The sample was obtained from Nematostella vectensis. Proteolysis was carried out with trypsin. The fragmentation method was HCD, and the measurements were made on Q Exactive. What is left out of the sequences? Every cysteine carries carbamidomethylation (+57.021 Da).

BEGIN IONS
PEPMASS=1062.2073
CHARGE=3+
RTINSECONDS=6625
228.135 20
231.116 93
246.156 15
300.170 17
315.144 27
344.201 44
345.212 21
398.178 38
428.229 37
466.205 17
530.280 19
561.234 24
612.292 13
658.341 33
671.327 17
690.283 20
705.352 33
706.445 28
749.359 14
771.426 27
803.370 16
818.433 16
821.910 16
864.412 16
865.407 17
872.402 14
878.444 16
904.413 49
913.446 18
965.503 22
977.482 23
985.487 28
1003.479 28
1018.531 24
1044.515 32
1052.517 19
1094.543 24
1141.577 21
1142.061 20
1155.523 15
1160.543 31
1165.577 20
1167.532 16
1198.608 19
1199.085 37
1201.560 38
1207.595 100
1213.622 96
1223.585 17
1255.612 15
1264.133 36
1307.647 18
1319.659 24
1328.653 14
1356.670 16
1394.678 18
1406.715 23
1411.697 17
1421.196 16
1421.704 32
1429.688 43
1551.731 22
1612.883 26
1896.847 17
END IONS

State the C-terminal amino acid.
Asparagine, symbol N.

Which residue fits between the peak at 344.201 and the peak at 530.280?
Measured gap 186.079 versus residue mass 186.079: a match to tryptophan (W).

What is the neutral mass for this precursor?
By the relation M = (m/z − 1.00728) × 3, M is 3183.600 Da.

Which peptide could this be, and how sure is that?
VMIWQIPEHGLHSNISEPLVTLEYHQN
Conf.: 99%

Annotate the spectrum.
228.135 (NI internal) | 231.116 (b(2)) | 300.170 (IW internal) | 315.144 (WQ internal) | 344.201 (b(3)) | 398.178 (y(3)) | 428.229 (IWQ internal) | 530.280 (b(4)) | 561.234 (y(4)) | 658.341 (b(5)) | 671.327 (PEHGLH internal) | 690.283 (y(5)) | 771.426 (b(6)) | 803.370 (y(6)) | 821.910 (b(14)(2+)) | 878.444 (b(15)(2+)) | 904.413 (y(7)) | 913.446 (b(16)-17(2+)) | 977.482 (b(17)-18(2+)) | 985.487 (y(8)-18) | 1003.479 (y(8)) | 1094.543 (y(19)(2+)) | 1199.085 (y(21)-17(2+)) | 1207.595 (y(21)(2+)) | 1213.622 (y(10)) | 1255.612 (y(22)-17(2+)) | 1264.133 (y(22)(2+)) | 1319.659 (y(23)-17(2+)) | 1411.697 (y(12)-18) | 1421.196 (y(24)(2+)) | 1421.704 (y(24)(2+) 13C) | 1429.688 (y(12))